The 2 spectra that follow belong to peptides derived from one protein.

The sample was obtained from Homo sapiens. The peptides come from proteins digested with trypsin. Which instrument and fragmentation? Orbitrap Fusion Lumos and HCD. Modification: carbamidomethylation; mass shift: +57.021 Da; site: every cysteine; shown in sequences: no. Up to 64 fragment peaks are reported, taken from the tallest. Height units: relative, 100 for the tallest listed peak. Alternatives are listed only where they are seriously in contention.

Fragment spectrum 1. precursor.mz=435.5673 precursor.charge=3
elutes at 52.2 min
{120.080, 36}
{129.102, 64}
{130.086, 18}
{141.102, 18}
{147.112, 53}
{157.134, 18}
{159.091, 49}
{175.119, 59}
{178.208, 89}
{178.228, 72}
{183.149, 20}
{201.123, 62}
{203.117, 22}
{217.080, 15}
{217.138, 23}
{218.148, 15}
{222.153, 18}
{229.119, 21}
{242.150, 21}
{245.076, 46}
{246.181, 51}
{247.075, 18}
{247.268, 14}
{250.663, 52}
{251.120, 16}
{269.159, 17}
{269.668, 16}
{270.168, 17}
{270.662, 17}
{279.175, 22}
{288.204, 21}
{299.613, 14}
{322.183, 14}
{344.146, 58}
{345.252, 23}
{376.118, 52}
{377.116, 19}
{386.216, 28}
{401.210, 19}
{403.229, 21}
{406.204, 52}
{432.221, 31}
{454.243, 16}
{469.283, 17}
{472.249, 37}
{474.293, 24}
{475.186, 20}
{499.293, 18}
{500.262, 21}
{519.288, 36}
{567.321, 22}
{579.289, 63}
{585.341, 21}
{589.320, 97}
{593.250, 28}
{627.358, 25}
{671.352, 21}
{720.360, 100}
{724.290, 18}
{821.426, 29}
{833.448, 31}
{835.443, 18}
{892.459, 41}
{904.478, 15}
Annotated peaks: y1 (147.112) | y2 (246.181) | y3 (345.252) | y4 (474.293) | y5 (589.320) | y6 (720.360) | y7 (833.448) | y8 (904.478) | b3 (401.210) | b4 (472.249) | b5 (585.341) | y1-H2O (129.102) | y1-NH3 (130.086) | b4-H2O (454.243) | b5-H2O (567.321) | internal-DEV (344.146) | internal-MDE (376.118) | internal-MDEV (475.186)
First choice: GTK(+114.04)ALMDEVVK (very high)

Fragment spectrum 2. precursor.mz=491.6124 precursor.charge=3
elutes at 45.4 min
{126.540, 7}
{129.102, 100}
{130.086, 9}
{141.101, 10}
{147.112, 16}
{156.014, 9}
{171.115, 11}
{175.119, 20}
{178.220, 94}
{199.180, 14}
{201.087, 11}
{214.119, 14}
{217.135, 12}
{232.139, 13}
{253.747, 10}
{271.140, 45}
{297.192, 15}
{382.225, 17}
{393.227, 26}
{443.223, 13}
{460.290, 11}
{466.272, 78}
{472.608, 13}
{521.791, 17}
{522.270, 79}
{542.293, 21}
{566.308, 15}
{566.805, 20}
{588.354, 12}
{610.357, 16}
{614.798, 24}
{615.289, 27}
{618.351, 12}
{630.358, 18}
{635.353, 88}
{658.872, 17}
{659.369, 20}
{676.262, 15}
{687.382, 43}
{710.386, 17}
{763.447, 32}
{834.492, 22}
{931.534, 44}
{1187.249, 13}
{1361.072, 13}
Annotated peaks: y1 (175.119) | y3 (393.227) | y4 (522.270) | y5 (635.353) | y6 (763.447) | y6++ (382.225) | y7 (834.492) | y8 (931.534) | y8++ (466.272) | y10++ (566.308) | y11++ (687.382) | b4 (542.293) | b6 (710.386) | y9-H2O++ (521.791) | internal-AE (201.087) | internal-PAK (297.192) | internal-K(+114.04)AE (443.223) | internal-PAKIEA (610.357) | y10++ M+1 (566.805)
First choice: VK(+114.04)AEPAKIEAFR (very high)

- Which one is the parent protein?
  Phosphoglycerate kinase 1 (PGK1, P00558).

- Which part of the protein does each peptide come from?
  VKAEPAKIEAFR (140-151), GTKALMDEVVK (351-361).

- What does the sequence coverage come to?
  Of 417 residues, they cover 23 (6%).